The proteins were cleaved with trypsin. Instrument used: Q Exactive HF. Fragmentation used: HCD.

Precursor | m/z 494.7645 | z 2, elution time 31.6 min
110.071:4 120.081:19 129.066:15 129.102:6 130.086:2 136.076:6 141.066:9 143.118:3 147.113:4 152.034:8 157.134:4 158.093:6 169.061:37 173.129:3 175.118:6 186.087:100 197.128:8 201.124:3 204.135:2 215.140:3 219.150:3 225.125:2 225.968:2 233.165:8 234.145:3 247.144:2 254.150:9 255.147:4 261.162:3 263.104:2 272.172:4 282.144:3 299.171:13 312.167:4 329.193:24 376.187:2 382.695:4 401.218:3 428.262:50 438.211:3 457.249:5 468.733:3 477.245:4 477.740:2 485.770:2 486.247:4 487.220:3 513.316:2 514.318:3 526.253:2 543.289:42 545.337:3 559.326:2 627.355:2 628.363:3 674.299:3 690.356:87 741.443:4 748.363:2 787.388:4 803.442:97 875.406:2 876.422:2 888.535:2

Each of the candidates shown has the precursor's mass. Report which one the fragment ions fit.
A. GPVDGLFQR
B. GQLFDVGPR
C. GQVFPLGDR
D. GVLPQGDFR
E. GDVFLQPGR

Final answer: B, GQLFDVGPR. Number of matched b and y ions: 2 for A, 9 for B, 3 for C, 1 for D and 3 for E.

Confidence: very high, 99%
Fragment annotation: Imm-F = 120.081 | a2 = 158.093 | b2-NH3 = 169.061 | y1 = 175.118 | b2 = 186.087 | LF-CO internal = 233.165 | VGP internal = 254.150 | y2-NH3 = 255.147 | LF internal = 261.162 | FD internal = 263.104 | y2 = 272.172 | b3-NH3 = 282.144 | b3 = 299.171 | y3-NH3 = 312.167 | y3 = 329.193 | LFD internal = 376.187 | y4 = 428.262 | y8-H2O++ = 457.249 | precursor-NH3++ = 486.247 | y5 = 543.289 | y6 = 690.356 | y7 = 803.442